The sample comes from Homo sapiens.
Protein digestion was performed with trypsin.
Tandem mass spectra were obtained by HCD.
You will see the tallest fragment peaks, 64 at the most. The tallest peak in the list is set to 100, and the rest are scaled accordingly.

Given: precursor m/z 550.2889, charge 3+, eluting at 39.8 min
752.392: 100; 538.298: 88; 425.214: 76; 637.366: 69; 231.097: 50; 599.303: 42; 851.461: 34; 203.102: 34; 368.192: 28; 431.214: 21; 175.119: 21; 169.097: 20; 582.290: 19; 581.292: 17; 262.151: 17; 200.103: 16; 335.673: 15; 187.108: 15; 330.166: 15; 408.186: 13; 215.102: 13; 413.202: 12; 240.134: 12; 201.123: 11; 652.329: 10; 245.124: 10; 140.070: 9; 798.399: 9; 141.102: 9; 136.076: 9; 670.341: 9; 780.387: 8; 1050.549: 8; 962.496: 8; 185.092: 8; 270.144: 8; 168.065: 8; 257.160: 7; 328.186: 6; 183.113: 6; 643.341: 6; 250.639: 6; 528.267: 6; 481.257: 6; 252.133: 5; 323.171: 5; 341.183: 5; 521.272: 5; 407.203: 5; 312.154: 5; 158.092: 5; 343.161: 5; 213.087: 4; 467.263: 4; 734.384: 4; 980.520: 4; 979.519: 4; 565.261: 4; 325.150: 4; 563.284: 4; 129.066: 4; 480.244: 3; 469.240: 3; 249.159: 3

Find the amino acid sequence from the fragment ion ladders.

The precursor appears at m/z 550.2889 with charge 3+; its neutral mass is 1647.845 Da.

y ladder (C-terminus first), start = water + proton (19.018):
y1 175.119: +156.101 = R
y2 262.151: +87.032 = S
y3 425.214: +163.063 = Y
y4 538.298: +113.084 = L/I
y5 637.366: +99.068 = V
y6 752.392: +115.026 = D
y7 851.461: +99.069 = V
y8 979.519: +128.058 = Q
y9 1050.549: +71.030 = A
Going from the last y ion to the whole peptide (MH+): 598.30 = a gap, not read here

Here is the b series, read from the N-terminus and starting from a proton (1.007):
b2 231.097: +230.090 = a mass that would fit E + T, or M + V
b3 330.166: +99.069 = V
b4 431.214: +101.048 = T
b5 528.267: +97.053 = P
b6 599.303: +71.036 = A
b7 670.341: +71.038 = A
b8 798.399: +128.058 = Q

These singly charged ions give only part of the sequence: <gap 230.090>VTPAAQVDVLYSR. Leu and Ile weigh the same, so both are written L.

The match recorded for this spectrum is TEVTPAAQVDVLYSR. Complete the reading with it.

230.090: TE, 230.090 by calculation
The peptide's calculated mass is 1647.847 Da.

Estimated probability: 0.99
Peaks accounted for: {"175.119": "y1", "262.151": "y2", "425.214": "y3", "538.298": "y4", "637.366": "y5", "752.392": "y6", "851.461": "y7", "979.519": "y8", "1050.549": "y9", "231.097": "b2", "330.166": "b3", "431.214": "b4", "528.267": "b5", "599.303": "b6", "670.341": "b7", "798.399": "b8", "158.092": "y1-NH3", "245.124": "y2-NH3", "407.203": "y3-H2O", "408.186": "y3-NH3", "521.272": "y4-NH3", "734.384": "y6-H2O", "962.496": "y8-NH3", "481.257": "y8-H2O 2+", "213.087": "b2-H2O", "312.154": "b3-H2O", "413.202": "b4-H2O", "581.292": "b6-H2O", "652.329": "b7-H2O", "780.387": "b8-H2O", "203.102": "a2", "141.102": "int(PA-CO)", "169.097": "int(PA)", "183.113": "int(VT-H2O)", "187.108": "int(VD-CO)", "200.103": "int(AQ)", "201.123": "int(VT)", "215.102": "int(VD)", "240.134": "int(PAA)", "252.133": "int(TPA-H2O)", "270.144": "int(TPA)", "328.186": "int(DVL)", "341.183": "int(TPAA)", "343.161": "int(QVD)", "368.192": "int(PAAQ)", "467.263": "int(PAAQV)", "582.290": "int(PAAQVD)", "136.076": "imm. Y", "980.520": "y8 iso1"}